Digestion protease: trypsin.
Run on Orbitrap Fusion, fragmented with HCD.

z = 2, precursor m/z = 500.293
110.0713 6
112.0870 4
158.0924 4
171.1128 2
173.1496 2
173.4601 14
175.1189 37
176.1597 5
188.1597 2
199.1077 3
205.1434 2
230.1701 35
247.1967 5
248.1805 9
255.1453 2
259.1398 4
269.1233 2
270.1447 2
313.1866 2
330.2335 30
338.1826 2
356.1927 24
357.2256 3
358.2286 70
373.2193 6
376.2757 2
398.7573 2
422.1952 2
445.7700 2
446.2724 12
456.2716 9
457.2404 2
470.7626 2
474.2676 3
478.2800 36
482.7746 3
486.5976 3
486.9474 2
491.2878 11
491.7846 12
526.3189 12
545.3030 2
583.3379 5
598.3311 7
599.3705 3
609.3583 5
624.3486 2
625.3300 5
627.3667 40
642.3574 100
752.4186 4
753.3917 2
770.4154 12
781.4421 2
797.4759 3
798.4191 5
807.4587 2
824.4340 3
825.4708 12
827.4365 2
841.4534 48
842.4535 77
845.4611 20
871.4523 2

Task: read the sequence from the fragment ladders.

For precursor m/z 500.293 and charge 2+: neutral mass 998.571 Da.

y ions, from the C-terminus, starting at water plus a proton (19.018):
y1 175.1189: +156.1011 = R
y3 373.2193: +198.1004 = a gap that may be P + T (this step gives no order)
y4 474.2676: +101.0483 = T
y5 545.3030: +71.0354 = A
y6 642.3574: +97.0544 = P
From the final y ion to the whole peptide (MH+): 357.22 = Q with the terminal +229.16

b ions read from the N-terminal end; the starting point is a proton (1.007):
b1 358.2286: +357.2213 = Q with the terminal +229.16
b3 526.3189: +168.0903 = a gap that may be A + P (this step gives no order)
b4 627.3667: +101.0478 = T
b6 825.4708: +198.1041 = a gap that may be P + T (this step gives no order)
Step from the final b ion to the whole peptide (MH+ - H2O): 156.10 = R

The steps fix [TMT6plex]-QPAT[gap 198.1041]R, where a mass stands for residues that they leave open.

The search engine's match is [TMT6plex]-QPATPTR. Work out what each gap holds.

Gap 198.1041 -> PT (198.100)
Total: 998.571 Da calculated, 998.571 Da from the precursor.

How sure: 95%
Fragment assignments: 642.36 y6+; 358.23 b1+; 627.37 b4+; 175.12 y1+; 230.17 intact tag; 330.23 a1+; 356.19 y3-NH3+; 526.32 b3+; 491.78 precursor-NH3++; 825.47 b6+; 491.29 precursor-H2O++; 373.22 y3+; 625.33 y6-NH3+; 609.36 b4-H2O+; 259.14 y2-NH3+; 158.09 y1-NH3+; 112.09 imm(R-NH3); 199.11 internal TP; 474.27 y4+; 599.37 a4+; 797.48 a6+; 545.30 y5+; 270.14 internal PAT; 457.24 y4-NH3+; 171.11 internal TP-CO; 807.46 b6-H2O+; 624.35 y6-H2O+